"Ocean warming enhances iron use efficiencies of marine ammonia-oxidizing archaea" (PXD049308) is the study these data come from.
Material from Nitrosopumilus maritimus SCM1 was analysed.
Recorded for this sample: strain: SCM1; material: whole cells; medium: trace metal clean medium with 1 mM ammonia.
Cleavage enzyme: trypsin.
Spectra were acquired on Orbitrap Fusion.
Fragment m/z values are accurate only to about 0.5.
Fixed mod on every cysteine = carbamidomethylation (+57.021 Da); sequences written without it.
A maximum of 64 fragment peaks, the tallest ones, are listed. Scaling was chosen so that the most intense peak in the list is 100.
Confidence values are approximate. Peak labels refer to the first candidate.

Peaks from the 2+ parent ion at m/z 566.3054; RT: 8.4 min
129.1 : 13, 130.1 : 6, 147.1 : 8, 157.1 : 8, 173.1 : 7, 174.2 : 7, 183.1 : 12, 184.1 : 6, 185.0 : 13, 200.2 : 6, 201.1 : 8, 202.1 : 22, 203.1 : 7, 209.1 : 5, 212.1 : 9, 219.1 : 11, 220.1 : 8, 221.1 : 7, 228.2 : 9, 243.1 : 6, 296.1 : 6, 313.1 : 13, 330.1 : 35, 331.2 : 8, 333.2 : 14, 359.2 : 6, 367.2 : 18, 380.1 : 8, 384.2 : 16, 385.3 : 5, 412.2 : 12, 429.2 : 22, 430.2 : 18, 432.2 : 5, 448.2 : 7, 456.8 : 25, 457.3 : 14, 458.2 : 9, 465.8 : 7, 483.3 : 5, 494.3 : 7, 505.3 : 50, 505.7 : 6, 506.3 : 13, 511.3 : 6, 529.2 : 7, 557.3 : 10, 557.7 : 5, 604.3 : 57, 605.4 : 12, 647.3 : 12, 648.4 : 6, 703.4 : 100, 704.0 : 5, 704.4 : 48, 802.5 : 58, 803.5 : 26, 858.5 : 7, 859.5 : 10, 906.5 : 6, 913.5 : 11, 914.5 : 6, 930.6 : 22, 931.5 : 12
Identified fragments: y1-H2O = 129.1; y1 = 147.1; b2-NH3 = 185.0; b2 = 202.1; y2-H2O = 228.2; b3-NH3 = 313.1; b3 = 330.1; y3 = 333.2; b4-NH3 = 412.2; b4 = 429.2; y4 = 448.2; y9²⁺ = 465.8; y5 = 505.3; b5-NH3 = 511.3; prec-H2O²⁺ = 557.3; y6 = 604.3; y6 13C = 605.4; y7 = 703.4; y8 = 802.5; y8 13C = 803.5; a9 = 858.5; y9-NH3 = 913.5; y9-NH3 13C = 914.5; y9 = 930.6; y9 13C = 931.5
Matches:
1) SNQVVVGDSVK | confident
Molecular formula: C47H82N14O18; Theoretical neutral mass: 1130.5932 Da; Error: +2.7 ppm; Bonds covered: 8 of 10; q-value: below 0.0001; From protein: Glutamyl-tRNA(Gln) amidotransferase subunit D (gatD, A9A139); Location: 17-27